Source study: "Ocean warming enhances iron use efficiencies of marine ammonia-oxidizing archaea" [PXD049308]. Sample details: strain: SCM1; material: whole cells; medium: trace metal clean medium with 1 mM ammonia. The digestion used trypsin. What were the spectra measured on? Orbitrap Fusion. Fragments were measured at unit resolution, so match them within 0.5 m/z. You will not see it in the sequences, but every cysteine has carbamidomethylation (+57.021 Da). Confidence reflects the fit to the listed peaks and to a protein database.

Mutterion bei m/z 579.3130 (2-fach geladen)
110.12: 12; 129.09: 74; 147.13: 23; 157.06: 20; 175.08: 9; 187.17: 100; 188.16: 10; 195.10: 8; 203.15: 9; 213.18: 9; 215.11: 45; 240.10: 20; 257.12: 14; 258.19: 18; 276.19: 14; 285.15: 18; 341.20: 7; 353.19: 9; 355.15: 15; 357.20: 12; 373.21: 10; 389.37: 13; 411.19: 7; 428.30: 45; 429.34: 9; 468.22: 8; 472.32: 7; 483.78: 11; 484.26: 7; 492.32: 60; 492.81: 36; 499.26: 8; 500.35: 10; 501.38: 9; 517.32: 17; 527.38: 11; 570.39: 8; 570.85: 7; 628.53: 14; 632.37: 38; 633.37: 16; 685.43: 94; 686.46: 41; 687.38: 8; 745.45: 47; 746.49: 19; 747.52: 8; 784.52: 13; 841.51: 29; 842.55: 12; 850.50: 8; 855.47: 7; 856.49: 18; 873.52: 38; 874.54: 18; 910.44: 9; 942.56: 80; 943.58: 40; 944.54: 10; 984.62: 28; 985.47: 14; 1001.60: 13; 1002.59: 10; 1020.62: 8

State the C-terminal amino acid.
Lysine [K].

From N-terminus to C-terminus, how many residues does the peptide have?
Peptide length = 10 residues.

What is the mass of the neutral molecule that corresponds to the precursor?
1156.611 Da, calculated as (m/z − 1.00728) × 2.

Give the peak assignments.
ion	m/z
y1 +K	147.13
y2 +E	276.19
y3 +L	389.37
y4 +Q	517.32
y5 +D	632.37
y6 +L	745.45
y6²⁺	373.21
y7 +Q	873.52
y8 +Q	1001.60
b2 +GV	157.06
b3 +Q	285.15
y2-H2O	258.19
y4-H2O	499.26
y7-H2O	855.47
y7-NH3	856.49
a2	129.09
a3	257.12
precursor-H2O²⁺	570.39
y5 isotope	633.37
y6 isotope	746.49
y7 isotope	874.54

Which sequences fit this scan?
GVQQLDQLEK (99%)

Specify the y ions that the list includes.
y1, y2, y3, y4, y5, y6, y7 and y8.

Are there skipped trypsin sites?
No missed cleavages.

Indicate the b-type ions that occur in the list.
b2 and b3.

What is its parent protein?
Glutamyl-tRNA(Gln) amidotransferase subunit E (gatE, A9A138), residues 242 to 251.